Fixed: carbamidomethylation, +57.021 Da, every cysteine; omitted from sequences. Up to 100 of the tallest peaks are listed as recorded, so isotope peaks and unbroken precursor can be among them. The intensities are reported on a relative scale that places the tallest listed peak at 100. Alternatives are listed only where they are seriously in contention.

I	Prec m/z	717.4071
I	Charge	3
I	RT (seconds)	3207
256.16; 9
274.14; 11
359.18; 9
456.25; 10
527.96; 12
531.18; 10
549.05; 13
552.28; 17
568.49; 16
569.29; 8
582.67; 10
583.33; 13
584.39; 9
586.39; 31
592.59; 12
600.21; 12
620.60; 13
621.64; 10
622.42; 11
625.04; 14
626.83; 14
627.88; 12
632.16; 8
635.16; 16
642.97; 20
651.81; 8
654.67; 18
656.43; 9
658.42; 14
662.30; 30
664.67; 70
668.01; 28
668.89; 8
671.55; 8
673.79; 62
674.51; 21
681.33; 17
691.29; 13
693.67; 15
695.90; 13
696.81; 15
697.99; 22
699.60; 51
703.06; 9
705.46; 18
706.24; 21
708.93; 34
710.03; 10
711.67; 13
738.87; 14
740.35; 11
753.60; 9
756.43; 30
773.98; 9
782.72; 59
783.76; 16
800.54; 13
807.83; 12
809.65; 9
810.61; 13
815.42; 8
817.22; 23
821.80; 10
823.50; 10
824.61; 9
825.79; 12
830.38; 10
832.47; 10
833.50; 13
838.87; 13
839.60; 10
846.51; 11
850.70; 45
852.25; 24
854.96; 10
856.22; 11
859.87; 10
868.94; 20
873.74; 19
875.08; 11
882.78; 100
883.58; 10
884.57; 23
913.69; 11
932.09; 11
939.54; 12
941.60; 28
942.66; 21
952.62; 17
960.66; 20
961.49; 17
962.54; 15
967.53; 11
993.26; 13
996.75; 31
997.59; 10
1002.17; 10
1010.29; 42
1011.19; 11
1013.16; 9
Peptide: GTN(deam)ISIHKDEIGKVRVNGVL - 65%; else something unlisted - 35%
Observed mass: 2149.199 Da
Matched peaks: y16^2+ 882.78 | y18^3+ 664.67 | b19^3+ 673.79 | y14^2+ 782.72 | b19^2+ 1010.29 | y18^2+ 996.75 | y7 756.43 | y9 941.60 | y8 884.57 | b13^2+ 697.99 | y9 isotope 942.66 | b18^2+ 960.66 | y11^2+ 592.59 | y10^2+ 527.96 | b17^2+ 932.09 | b3 274.14 | b9 967.53 | b16^2+ 875.08

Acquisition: Sample origin: Homo sapiens. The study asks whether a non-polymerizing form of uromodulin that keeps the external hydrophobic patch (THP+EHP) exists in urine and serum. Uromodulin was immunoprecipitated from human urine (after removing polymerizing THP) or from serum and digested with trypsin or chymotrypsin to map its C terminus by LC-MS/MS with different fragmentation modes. Sample details: method: Orbitrap Fusion Lumos, chymotrypsin digest, CID. The digest was prepared with chymotrypsin. Tandem mass spectra were obtained by CID. The fragment scans are low resolution (about ±0.5 m/z).